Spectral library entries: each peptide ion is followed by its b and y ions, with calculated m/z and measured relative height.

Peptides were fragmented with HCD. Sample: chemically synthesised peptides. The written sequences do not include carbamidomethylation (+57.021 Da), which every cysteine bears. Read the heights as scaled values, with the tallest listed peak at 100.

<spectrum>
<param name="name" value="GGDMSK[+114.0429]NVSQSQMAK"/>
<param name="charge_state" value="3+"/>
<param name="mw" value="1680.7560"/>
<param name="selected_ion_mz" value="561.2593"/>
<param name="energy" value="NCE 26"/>
<mz_values>115.050 147.113 218.150 230.077 346.673 349.190 361.118 390.189 402.669 439.724 448.150 452.203 477.249 495.719 564.281 617.814 661.330 690.288 692.340 726.850 779.372 784.364 804.331 878.440 903.399 990.431 992.483</mz_values>
<intensity_values>7 7 7 23 3 8 4 8 7 3 4 8 5 6 39 12 37 8 48 14 100 19 32 9 12 3 9</intensity_values>
<ion>"b2" "y1" "y2" "b3" "y6(2+)" "y3" "b4" "y7(2+)" "b7(2+)" "y8(2+)" "b5" "b8(2+)" "y4" "b9(2+)" "y5" "y10(2+)" "y11(2+)" "b6" "y6" "y12(2+)" "y7" "y13(2+)" "b7" "y8" "b8" "b9" "y9"</ion>
</spectrum>

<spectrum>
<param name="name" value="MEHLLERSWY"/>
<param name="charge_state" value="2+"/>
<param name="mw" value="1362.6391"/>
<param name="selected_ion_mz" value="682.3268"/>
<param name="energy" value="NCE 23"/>
<mz_values>182.081 261.090 368.160 398.149 498.750 511.233 552.285 591.790 611.294 616.807 624.317 740.336 753.360 853.420 909.461 966.504 996.493 1103.563 1182.572</mz_values>
<intensity_values>5 4 4 31 7 20 100 43 8 8 12 21 8 41 4 28 8 9 3</intensity_values>
<ion>"y1" "b2" "y2" "b3" "b8(2+)" "b4" "y8(2+)" "b9(2+)" "y4" "y9(2+)" "b5" "y5" "b6" "y6" "b7" "y7" "b8" "y8" "b9"</ion>
</spectrum>

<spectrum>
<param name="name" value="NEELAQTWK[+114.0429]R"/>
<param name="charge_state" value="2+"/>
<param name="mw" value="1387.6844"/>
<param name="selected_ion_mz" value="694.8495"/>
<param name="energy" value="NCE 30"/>
<mz_values>175.119 244.093 373.135 417.257 452.243 486.219 557.257 573.307 603.336 637.828 685.315 704.384 832.442 903.480 1016.564 1145.606</mz_values>
<intensity_values>38 56 62 11 2 20 7 2 21 9 2 48 59 100 51 27</intensity_values>
<ion>"y1" "b2" "b3" "y2" "y6(2+)" "b4" "b5" "y8(2+)" "y3" "y9(2+)" "b6" "y4" "y5" "y6" "y7" "y8"</ion>
</spectrum>

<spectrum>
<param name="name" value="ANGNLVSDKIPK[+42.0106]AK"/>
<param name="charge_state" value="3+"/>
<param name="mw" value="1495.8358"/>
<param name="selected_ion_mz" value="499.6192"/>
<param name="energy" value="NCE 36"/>
<mz_values>147.113 186.087 218.150 243.109 243.158 363.747 388.255 421.261 464.777 485.308 514.311 570.853 598.392 627.874 656.385 713.407 726.487 841.514 928.546 1027.615</mz_values>
<intensity_values>6 8 6 2 4 2 8 2 12 100 10 4 12 1 7 1 5 4 20 6</intensity_values>
<ion>"y1" "b2" "y2" "b3" "y4(2+)" "y6(2+)" "y3" "y7(2+)" "y8(2+)" "y4" "y9(2+)" "y10(2+)" "y5" "y11(2+)" "y12(2+)" "y13(2+)" "y6" "y7" "y8" "y9"</ion>
</spectrum>

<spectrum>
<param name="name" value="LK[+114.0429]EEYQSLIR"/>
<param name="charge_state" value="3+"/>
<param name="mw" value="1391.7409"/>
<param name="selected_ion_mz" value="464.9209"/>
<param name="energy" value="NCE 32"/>
<mz_values>175.119 201.147 243.140 288.203 356.229 401.287 485.272 488.319 614.314 616.378 777.378 779.441</mz_values>
<intensity_values>24 2 4 23 7 21 9 100 25 22 10 4</intensity_values>
<ion>"y1" "y3(2+)" "b3(2+)" "y2" "b2" "y3" "b3" "y4" "b4" "y5" "b5" "y6"</ion>
</spectrum>

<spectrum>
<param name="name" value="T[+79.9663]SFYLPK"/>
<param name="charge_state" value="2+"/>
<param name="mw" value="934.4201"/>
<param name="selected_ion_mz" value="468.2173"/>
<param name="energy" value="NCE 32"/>
<mz_values>147.113 244.166 334.194 357.250 377.710 520.313 667.381 754.413</mz_values>
<intensity_values>9 100 5 18 3 43 23 41</intensity_values>
<ion>"y1" "y2" "y5(2+)" "y3" "y6(2+)" "y4" "y5" "y6"</ion>
</spectrum>

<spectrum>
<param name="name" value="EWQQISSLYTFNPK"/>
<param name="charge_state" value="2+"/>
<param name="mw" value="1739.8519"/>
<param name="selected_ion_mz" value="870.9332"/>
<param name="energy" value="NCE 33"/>
<mz_values>147.113 244.166 316.129 358.208 444.188 505.277 572.246 606.325 685.330 769.388 882.472 969.504 1056.536 1169.620 1297.679 1425.737</mz_values>
<intensity_values>17 100 19 48 21 22 18 40 7 31 12 22 94 31 18 7</intensity_values>
<ion>"y1" "y2" "b2" "y3" "b3" "y4" "b4" "y5" "b5" "y6" "y7" "y8" "y9" "y10" "y11" "y12"</ion>
</spectrum>

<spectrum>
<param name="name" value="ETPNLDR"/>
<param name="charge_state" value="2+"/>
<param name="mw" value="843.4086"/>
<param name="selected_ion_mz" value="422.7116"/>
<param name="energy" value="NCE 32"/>
<mz_values>175.119 231.098 290.146 307.666 403.230 517.273 614.326</mz_values>
<intensity_values>24 8 15 87 26 60 100</intensity_values>
<ion>"y1" "b2" "y2" "y5(2+)" "y3" "y4" "y5"</ion>
</spectrum>

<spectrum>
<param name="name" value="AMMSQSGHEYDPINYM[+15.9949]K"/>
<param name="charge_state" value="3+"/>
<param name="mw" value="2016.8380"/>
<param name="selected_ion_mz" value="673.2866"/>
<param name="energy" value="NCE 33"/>
<mz_values>147.113 203.085 294.148 334.125 391.199 421.157 457.212 571.254 663.295 684.339 691.806 735.322 781.391 842.867 896.418 908.387 973.908 1059.482 1188.524 1237.461 1382.604</mz_values>
<intensity_values>17 100 37 7 15 4 28 39 11 7 7 17 65 39 9 37 2 11 7 4 2</intensity_values>
<ion>"y1" "b2" "y2" "b3" "y6(2+)" "b4" "y3" "y4" "y10(2+)" "y5" "y11(2+)" "y12(2+)" "y6" "y14(2+)" "y7" "y15(2+)" "y16(2+)" "y8" "y9" "b11" "y11"</ion>
</spectrum>

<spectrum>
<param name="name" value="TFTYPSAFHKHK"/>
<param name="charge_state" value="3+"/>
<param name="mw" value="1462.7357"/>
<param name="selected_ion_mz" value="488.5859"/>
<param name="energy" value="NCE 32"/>
<mz_values>147.113 249.123 275.166 284.172 348.701 350.171 384.219 412.267 427.735 476.262 549.326 557.793 590.793 608.317 681.851 696.394 767.431 854.463 951.516 1114.579</mz_values>
<intensity_values>9 27 1 15 1 5 2 6 7 100 8 15 1 10 2 8 8 16 49 1</intensity_values>
<ion>"y1" "b2" "y4(2+)" "y2" "y5(2+)" "b3" "y6(2+)" "y3" "y7(2+)" "y8(2+)" "y4" "y9(2+)" "b10(2+)" "y10(2+)" "y11(2+)" "y5" "y6" "y7" "y8" "y9"</ion>
</spectrum>

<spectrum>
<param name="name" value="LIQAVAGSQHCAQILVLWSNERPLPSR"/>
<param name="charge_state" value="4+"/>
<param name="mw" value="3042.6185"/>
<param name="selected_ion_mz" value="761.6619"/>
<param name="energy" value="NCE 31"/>
<mz_values>175.119 227.175 355.234 359.204 363.224 426.271 525.340 528.283 569.341 596.377 621.323 677.865 682.841 726.053 727.399 739.383 783.941 797.750 816.757 840.436 873.459 897.138 904.513 928.166 977.519 1020.046 1088.576 1152.605 1224.632 1260.150</mz_values>
<intensity_values>10 28 24 2 8 20 2 2 3 2 17 18 2 14 25 3 30 6 44 100 59 59 10 2 2 32 23 6 8 8</intensity_values>
<ion>"y1" "b2" "b3" "y3" "y6(2+)" "b4" "b5" "y9(2+)" "y5" "b6" "y10(2+)" "y11(2+)" "b13(2+)" "y18(3+)" "y12(2+)" "b14(2+)" "y13(2+)" "y20(3+)" "y21(3+)" "y22(3+)" "y23(3+)" "y24(3+)" "y15(2+)" "b25(3+)" "y26(3+)" "y17(2+)" "y18(2+)" "y19(2+)" "y21(2+)" "y22(2+)"</ion>
</spectrum>